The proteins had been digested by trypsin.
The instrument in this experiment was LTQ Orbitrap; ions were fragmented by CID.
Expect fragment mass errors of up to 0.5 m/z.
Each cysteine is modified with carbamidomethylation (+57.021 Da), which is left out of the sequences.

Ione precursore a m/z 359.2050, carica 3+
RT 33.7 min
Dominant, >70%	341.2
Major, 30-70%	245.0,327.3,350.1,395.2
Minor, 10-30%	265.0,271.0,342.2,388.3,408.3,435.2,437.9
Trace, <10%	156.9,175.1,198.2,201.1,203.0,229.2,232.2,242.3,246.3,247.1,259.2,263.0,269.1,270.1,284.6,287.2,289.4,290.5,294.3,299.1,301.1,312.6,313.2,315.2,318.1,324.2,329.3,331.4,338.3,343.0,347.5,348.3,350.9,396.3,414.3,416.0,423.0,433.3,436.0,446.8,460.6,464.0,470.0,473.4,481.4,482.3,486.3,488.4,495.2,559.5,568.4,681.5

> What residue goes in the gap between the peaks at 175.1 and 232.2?
gap=57.1; residue=glycine (G); residue mass=57.0

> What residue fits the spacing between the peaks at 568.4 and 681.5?
A gap of 113.1 fits leucine or isoleucine (L/I), residue mass 113.1.

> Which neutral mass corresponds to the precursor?
1074.593 Da, the result of (m/z minus 1.00728) times 3.

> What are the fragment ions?
b7^2+ 341.2 | y3 395.2 | y7^2+ 388.3 | y1 175.1 | y3^2+ 198.2 | y2 232.2 | b6 568.4 | b3 301.1 | b7 681.5

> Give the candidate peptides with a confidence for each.
SGRIPGIYGR [very high, 99%]